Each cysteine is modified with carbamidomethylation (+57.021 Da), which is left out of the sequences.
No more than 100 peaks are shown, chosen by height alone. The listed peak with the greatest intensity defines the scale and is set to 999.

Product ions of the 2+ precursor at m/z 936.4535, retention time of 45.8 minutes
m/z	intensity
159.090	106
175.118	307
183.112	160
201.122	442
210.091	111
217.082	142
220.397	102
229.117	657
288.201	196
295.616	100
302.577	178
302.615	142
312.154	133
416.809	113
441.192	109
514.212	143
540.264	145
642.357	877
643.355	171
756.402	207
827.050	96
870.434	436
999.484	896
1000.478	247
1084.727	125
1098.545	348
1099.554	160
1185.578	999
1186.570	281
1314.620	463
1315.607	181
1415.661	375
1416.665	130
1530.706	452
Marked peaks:
* 175.12 = y1 +R
* 288.20 = y2 +L
* 642.36 = y5 +PEQ
* 756.40 = y6 +N
* 870.43 = y7 +N
* 999.48 = y8 +E
* 1098.55 = y9 +V
* 1185.58 = y10 +S
* 1314.62 = y11 +E
* 1415.66 = y12 +T
* 1530.71 = y13 +D
* 229.12 = b2 +EV
* 540.26 = b5-H2O
* 201.12 = a2
* 217.08 = internal DT
* 643.36 = y5 isotope
* 1000.48 = y8 isotope
* 1099.55 = y9 isotope
* 1416.67 = y12 isotope
Proposed peptides:
1) EVLDTESVENNPEQLR (99%)
Chemical formula: C77H126N22O32
Precursor mass error: +0.9 ppm
From protein: PCI domain-containing protein (ASPBRDRAFT_114670, A0A1L9V2S8)
Position in protein: 273-288
Species: Aspergillus brasiliensis
Observed mass: 1870.892 Da

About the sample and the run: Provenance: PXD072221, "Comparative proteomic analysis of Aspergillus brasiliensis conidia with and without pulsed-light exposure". The biological source of the sample is Aspergillus brasiliensis CBS 101740. Conditions of this sample: strain: CBS 101740; material: conidia; treatment: untreated control; dose: 0 J/cm2. Protease used: trypsin. Analysis was carried out on Q Exactive HF.